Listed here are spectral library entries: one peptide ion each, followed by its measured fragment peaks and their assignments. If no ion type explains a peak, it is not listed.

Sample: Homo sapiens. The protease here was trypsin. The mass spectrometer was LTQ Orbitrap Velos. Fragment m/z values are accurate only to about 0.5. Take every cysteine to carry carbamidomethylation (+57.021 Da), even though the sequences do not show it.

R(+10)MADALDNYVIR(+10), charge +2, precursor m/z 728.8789
369.2: 2 = b3
466.2: 5 = b4-H2O
484.2: 33 = b4
485.2: 7 = b4 iso1
674.4: 35 = y5
675.4: 12 = y5 iso1
720.0: 100 = precursor-H2O 2+
720.8: 27 = precursor-NH3 2+
783.3: 31 = b7
784.3: 11 = b7 iso1
789.4: 2 = y6
897.3: 5 = b8
898.4: 3 = b8 iso1
973.4: 35 = y8
974.4: 20 = y8 iso1
1060.4: 3 = b9
1244.6: 2 = a11
1290.5: 3 = y11
1291.5: 2 = y11 iso1
Confidence: confident, 99%

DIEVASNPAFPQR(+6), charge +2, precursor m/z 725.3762
291.0: 3 = y2-H2O
358.0: 8 = b3
388.2: 5 = y3-H2O
389.1: 6 = y3-NH3
406.2: 100 = y3
457.2: 11 = b4
488.2: 3 = y9-H2O 2+
528.2: 15 = b5
553.3: 60 = y4
615.3: 14 = b6
711.2: 20 = b7-H2O
716.1: 99 = precursor-H2O 2+
835.4: 19 = y7
879.3: 8 = b9-H2O
880.3: 13 = b9-NH3
897.3: 38 = b9
922.4: 26 = y8
975.4: 4 = y9-H2O
993.4: 23 = y9
1016.5: 4 = a10
1026.4: 18 = b10-H2O
1044.3: 93 = b10
1045.3: 19 = b10 iso1
1092.5: 8 = y10
1269.6: 4 = b12
Confidence: confident, 99%

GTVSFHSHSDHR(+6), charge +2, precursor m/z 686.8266
300.1: 5 = y2-H2O
318.1: 52 = y2
441.2: 2 = y7 2+
514.8: 3 = y8 2+
520.2: 4 = y4
558.3: 9 = y9 2+
629.2: 7 = b6
657.3: 8 = y5
677.8: 100 = precursor-H2O 2+
716.2: 4 = b7
744.2: 14 = y6
745.2: 4 = y6 iso1
835.3: 1 = b8-H2O
853.3: 4 = b8
854.3: 2 = b8 iso1
881.3: 11 = y7
882.3: 4 = y7 iso1
940.3: 1 = b9
1037.3: 9 = b10-H2O
1038.3: 6 = b10-H2O iso1
1055.3: 62 = b10
1056.3: 35 = b10 iso1
1192.4: 3 = b11
1193.3: 3 = b11 iso1
Confidence: confident, 99%

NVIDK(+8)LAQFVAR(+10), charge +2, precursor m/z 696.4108
214.2: 6 = b2
256.1: 6 = y2
309.1: 5 = b3-H2O
327.3: 13 = b3
355.3: 5 = y3
414.4: 4 = a4
442.3: 8 = b4
475.8: 18 = y8 2+
485.3: 5 = y4-NH3
502.3: 19 = y4
533.4: 11 = y9 2+
589.9: 71 = y10 2+
630.4: 24 = y5
674.4: 31 = b6-NH3
687.6: 100 = precursor-H2O 2+
745.4: 8 = b7-NH3
762.6: 10 = b7
814.5: 57 = y7
815.5: 22 = y7 iso1
950.7: 49 = y8
951.6: 23 = y8 iso1
1065.6: 53 = y9
1066.6: 17 = y9 iso1
1136.6: 4 = b10
1178.7: 21 = y10
1179.7: 13 = y10 iso1
1207.7: 6 = b11
Confidence: confident, 99%